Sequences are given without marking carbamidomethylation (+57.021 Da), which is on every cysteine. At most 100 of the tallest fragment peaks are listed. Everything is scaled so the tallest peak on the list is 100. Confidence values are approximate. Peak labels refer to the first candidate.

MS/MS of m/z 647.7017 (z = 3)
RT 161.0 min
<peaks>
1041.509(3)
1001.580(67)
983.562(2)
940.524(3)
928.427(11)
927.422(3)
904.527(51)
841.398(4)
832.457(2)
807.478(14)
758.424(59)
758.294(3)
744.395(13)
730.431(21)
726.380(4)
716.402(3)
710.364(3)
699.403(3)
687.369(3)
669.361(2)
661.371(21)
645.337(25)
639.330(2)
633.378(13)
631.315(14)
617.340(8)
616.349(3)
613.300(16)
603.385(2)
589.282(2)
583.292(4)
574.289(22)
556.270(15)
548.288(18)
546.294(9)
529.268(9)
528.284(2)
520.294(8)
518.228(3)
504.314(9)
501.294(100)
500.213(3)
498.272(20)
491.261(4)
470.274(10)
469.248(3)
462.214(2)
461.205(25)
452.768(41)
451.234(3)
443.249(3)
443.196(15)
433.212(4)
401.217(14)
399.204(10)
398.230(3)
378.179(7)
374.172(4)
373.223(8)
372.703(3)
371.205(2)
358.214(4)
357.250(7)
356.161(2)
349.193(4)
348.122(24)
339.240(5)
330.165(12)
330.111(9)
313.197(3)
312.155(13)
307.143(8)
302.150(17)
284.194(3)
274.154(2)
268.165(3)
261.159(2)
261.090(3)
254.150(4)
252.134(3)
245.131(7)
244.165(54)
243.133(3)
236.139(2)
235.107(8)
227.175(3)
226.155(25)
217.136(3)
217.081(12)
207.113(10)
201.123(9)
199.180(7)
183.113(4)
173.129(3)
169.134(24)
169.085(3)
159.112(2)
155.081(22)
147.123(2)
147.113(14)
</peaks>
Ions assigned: y(1) (147.113), y(2) (244.165), y(3) (357.250), y(4) (504.314), y(5) (603.385), y(7) (807.478), y(8) (904.527), y(8)++ (452.768), y(9) (1001.580), y(9)++ (501.294), b(2) (201.123), b(3) (330.165), b(4) (461.205), b(5) (574.289), b(6) (687.369), b(7) (744.395), b(9) (940.524), y(2)-H2O (226.155), y(3)-H2O (339.240), b(2)-H2O (183.113), b(3)-H2O (312.155), b(4)-H2O (443.196), b(6)-H2O (669.361), b(7)-H2O (726.380), a(2) (173.129), a(4) (433.212), a(5) (546.294), a(7) (716.402), internal GP (155.081), internal LL-CO (199.180), internal SE (217.081), internal ML-CO (217.136), internal LL (227.175), internal ML (245.131), internal PPG (252.134), internal GPV (254.150), internal EM (261.090), internal FL (261.159), internal LGP (268.165), internal LLG (284.194), internal PGF (302.150), internal SEM-H2O (330.111), internal SEM (348.122), internal EML-H2O (356.161), internal MLL (358.214), internal EML (374.172), internal PPGF (399.204), internal PGFV (401.217), internal GFVF (451.234), internal PPGFV (498.272), internal PGFVF (548.288), internal PPGFVF (645.337), internal PGFVFL (661.371)
Putative peptide: ISEMLLGPVPPGFVFLPK (high, 99%)
Formula: C95H149N19O22S
Calculated monoisotopic mass: 1940.0845 Da
Mass error: -0.6 ppm
Intensity explained: 70%
Bond coverage: 14 of 17
Protein match: tRNA-dihydrouridine(47) synthase [NAD(P)(+)]-like (Dus3l, Q91XI1)
Protein's organism: Mus musculus
Residues whose order the peaks leave open: I1-S2, P8-V9, G12-F13

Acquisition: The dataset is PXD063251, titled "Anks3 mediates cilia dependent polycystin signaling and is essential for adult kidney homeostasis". Source organism: Mus musculus. Conditions of this sample: strain: Pkd1 flox/flox; Pax8rtTA; TetOCre; material: primary kidney cell culture; extract: anti-Anks3 immunoprecipitate, 75 kDa gel band. The proteins had been digested by trypsin. Mass spectrometer used: Q Exactive Plus.